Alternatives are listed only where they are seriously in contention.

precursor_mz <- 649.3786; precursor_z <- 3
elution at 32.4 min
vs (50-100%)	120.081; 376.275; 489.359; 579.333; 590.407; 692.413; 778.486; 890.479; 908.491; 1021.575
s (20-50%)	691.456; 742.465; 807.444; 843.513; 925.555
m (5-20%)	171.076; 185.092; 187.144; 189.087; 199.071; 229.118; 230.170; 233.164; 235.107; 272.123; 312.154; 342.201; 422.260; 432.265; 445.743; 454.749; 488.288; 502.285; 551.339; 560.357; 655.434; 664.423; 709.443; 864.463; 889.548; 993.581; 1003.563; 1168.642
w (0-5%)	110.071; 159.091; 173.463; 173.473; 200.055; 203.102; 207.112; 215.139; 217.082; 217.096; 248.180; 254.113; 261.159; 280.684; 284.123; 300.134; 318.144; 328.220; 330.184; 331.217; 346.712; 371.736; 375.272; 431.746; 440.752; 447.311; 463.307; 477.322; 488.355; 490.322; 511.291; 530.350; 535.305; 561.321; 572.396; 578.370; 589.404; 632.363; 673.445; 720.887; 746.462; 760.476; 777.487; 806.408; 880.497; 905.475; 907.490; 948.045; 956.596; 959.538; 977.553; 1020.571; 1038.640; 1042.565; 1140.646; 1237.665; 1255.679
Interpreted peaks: y1+ 376.275 | y2+ 489.359 | y3+ 590.407 | y4+ 691.456 | y5+ 778.486 | y6+ 925.555 | y7+ 1038.640 | b1+ 331.217 | b2+ 432.265 | b3+ 579.333 | b4+ 692.413 | b5+ 807.444 | b6+ 908.491 | b7+ 1021.575 | b8+ 1168.642 | b9+ 1255.679 | y3-H2O+ 572.396 | y4-H2O+ 673.445 | y5-H2O+ 760.476 | b3-H2O+ 561.321 | b6-H2O+ 890.479 | b7-H2O+ 1003.563 | b9-H2O+ 1237.665 | a3+ 551.339 | a4+ 664.423 | a6+ 880.497 | a7+ 993.581 | a8+ 1140.646 | int. ST-H2O 171.076 | int. TT-H2O 185.092 | int. TL-CO 187.144 | int. ST 189.087 | int. N(deam)T-H2O 199.071 | int. TT 203.102 | int. FS-CO 207.112 | int. TL 215.139 | int. N(deam)T 217.082 | int. FS-H2O 217.096 | int. IN(deam) 229.118 | int. FI-CO 233.164 | int. FS 235.107 | int. FI 261.159 | imm(F) 120.081 | cleaved tag 230.170
Peptide matches:
#1 (tmt)-TTFIN(deam)TLFSTTIK(tmt) (99%)
Elemental formula: C85[13C]8H150N16[15N]2O26 | Theoretical neutral mass: 1945.1178 Da | Error: -2.0 ppm | Bonds covered: 12 of 12 | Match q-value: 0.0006 | Source protein: Putative GTP binding protein (CTHT_0061230, G0SF92)

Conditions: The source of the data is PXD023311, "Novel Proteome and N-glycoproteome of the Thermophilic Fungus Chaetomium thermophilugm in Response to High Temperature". This sample is of Thermochaetoides thermophila origin. Sample details: strain: CGMCC 3.17990; material: mycelium; medium: CCM medium; time: 3 days growth; temperature: 30, 50 and 55 °C mixed in one TMT set; fraction: 2. Digest: trypsin. Data were collected with HCD fragmentation on Q Exactive Plus.